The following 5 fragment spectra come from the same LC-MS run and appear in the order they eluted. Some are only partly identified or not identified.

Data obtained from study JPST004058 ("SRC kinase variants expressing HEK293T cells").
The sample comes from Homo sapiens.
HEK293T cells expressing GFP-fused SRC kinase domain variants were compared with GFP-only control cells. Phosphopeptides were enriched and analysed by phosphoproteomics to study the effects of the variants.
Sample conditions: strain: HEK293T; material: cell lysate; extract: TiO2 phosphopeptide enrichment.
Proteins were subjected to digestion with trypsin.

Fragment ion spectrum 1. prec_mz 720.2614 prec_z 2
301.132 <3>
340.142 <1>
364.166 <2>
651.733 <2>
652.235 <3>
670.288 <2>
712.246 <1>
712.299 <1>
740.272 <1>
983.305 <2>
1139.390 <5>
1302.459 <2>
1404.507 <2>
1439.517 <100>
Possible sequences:
  HYGVY[Phospho]SC[Carbamidomethyl]EGC[Carbamidomethyl]K (90%)
Modifications: phosphorylation on Y5, carbamidomethylation on C7 and carbamidomethylation on C10 | Formula: C57H83N16O22PS2 | Precursor error: +2.5 ppm | Share of listed intensity explained: 95% | Backbone bonds with an ion: 5 of 10
Assignments: 301.132 b2 | 340.142 b3-H2O | 364.166 y3 | 651.733 y10++ | 652.235 y10++ iso1 | 740.272 y6 | 983.305 y7 | 1139.390 y9 | 1302.459 y10 | 1439.517 prec

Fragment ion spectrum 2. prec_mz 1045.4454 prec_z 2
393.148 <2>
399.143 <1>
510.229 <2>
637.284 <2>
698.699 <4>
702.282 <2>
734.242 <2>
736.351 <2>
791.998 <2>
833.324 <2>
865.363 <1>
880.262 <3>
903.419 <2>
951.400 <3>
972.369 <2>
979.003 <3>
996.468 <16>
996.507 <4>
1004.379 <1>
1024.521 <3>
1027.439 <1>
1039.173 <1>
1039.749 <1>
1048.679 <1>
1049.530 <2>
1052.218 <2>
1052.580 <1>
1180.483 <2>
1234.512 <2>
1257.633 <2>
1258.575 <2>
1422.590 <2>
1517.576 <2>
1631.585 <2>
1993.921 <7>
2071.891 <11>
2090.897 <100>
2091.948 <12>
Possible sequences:
  STPSHGS[Phospho]VSSLNSTGSLS[Phospho]PK (60%)
  STPSHGS[Phospho]VSSLNSTGS[Phospho]LSPK (10%)
  STPS[Phospho]HGSVSSLNSTGSLS[Phospho]PK (5%)
Assignments, assuming the first: 393.148 y3-H2O | 510.229 b5 | 734.242 b7 | 833.324 b8 | 951.400 y18++ | 996.468 prec-H3PO4++ | 1234.512 b12 | 1422.590 b14

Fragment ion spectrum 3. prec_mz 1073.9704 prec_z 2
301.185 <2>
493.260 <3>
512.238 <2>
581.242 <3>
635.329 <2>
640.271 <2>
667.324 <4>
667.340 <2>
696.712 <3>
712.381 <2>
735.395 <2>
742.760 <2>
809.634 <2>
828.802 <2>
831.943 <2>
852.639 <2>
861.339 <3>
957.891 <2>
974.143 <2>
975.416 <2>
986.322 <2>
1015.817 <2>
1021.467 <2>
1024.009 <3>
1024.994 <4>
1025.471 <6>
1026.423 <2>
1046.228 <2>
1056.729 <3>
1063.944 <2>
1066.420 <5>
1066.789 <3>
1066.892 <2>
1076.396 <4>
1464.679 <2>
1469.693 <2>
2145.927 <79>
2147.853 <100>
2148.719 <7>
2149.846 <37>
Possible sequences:
  GAAPEGDSAALAEES[Phospho]PPAPSSR (45%)
  GAAPEGDSAALAEESPPAPS[Phospho]SR (10%)
  GAAPEGDSAALAEESPPAPSS[Phospho]R (10%)
Assignments, assuming the first: 861.339 y8-NH3 | 1024.994 prec-H3PO4++

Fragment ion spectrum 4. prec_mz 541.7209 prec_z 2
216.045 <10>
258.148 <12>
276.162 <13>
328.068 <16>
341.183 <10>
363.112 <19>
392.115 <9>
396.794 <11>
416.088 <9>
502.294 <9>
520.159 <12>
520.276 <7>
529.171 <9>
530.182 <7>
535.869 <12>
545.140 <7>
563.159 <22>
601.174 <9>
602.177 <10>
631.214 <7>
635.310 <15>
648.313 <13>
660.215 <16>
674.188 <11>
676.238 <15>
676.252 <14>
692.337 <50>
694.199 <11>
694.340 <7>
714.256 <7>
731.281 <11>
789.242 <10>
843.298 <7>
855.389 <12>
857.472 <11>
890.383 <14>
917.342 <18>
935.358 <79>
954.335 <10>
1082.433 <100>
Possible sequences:
  FY[Phospho]GDLMEK (99%)
Modifications: phosphorylation on Y2 | Formula: C46H68N9O17PS | Precursor error: +7.5 ppm | Share of listed intensity explained: 55% | Backbone bonds with an ion: 5 of 7 | Source protein: Probable ATP-dependent RNA helicase DDX23 (DDX23, Q9BUQ8) | Location: 319-326
Assignments: 258.148 y2-H2O | 363.112 a2 | 416.088 int Y[Phospho]GD | 520.276 y4 | 529.171 int Y[Phospho]GDL | 545.140 b4-H2O | 563.159 b4 | 635.310 y5 | 676.238 b5 | 692.337 y6 | 917.342 y7-H2O | 935.358 y7 | 1082.433 prec

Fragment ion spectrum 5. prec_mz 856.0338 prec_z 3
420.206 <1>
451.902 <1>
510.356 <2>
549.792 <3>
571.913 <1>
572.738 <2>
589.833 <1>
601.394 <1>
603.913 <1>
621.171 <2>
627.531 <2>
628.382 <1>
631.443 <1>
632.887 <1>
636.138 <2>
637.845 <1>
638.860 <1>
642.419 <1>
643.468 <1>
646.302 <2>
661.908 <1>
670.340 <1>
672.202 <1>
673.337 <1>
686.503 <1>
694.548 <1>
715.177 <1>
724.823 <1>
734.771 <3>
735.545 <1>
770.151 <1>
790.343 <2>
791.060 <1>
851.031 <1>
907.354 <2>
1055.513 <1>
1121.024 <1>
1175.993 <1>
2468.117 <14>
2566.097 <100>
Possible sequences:
  T[Phospho]PQPC[Carbamidomethyl]SRPAS[Phospho]PEPELLPEADSK (45%)
  TPQPC[Carbamidomethyl]S[Phospho]RPAS[Phospho]PEPELLPEADSK (15%)
Assignments, assuming the first: 420.206 y4 | 549.792 y10++ | 572.738 b10-H3PO4++ | 646.302 y6 | 734.771 b12++ | 907.354 b7 | 2566.097 prec